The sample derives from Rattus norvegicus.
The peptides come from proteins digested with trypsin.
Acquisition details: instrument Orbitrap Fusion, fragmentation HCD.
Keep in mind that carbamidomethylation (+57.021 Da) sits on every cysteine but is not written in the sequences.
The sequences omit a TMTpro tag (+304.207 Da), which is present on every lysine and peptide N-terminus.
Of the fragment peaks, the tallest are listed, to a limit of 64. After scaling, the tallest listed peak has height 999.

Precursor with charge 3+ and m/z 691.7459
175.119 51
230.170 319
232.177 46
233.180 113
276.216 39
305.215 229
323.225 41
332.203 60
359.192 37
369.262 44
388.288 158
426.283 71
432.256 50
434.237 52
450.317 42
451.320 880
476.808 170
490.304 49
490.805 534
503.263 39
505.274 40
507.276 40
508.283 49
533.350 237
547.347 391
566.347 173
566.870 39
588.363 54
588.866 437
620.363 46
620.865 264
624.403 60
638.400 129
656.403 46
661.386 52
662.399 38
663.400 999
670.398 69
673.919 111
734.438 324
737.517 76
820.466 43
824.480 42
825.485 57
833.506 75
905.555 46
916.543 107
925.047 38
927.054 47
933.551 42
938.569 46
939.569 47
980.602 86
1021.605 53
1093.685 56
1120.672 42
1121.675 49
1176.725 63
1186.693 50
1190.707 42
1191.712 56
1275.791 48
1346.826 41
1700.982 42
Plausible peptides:
1. KNEIM(ox)VAPDK | near certain, 99%
Mods: oxidation on M5
Molecular formula: C73[13C]21H160N16[15N]6O26S
Error: +1.8 ppm
Explained intensity: 58%
Bond coverage: 9 of 9
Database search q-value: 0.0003
Annotation: tag ion 305.215; y3^2 332.203; b1^2 369.262; b2^2 426.283; y1 451.320; b3^2 490.805; b4^2 547.347; y2 566.347; b5^2 620.865; y3 663.400; b6^2 670.398; y4 734.438; b1 737.517; y5 833.506; y6-CH4SO 916.543; b3 980.602; b4 1093.685; b5-CH4SO 1176.725; b6-CH4SO 1275.791; b7-CH4SO 1346.826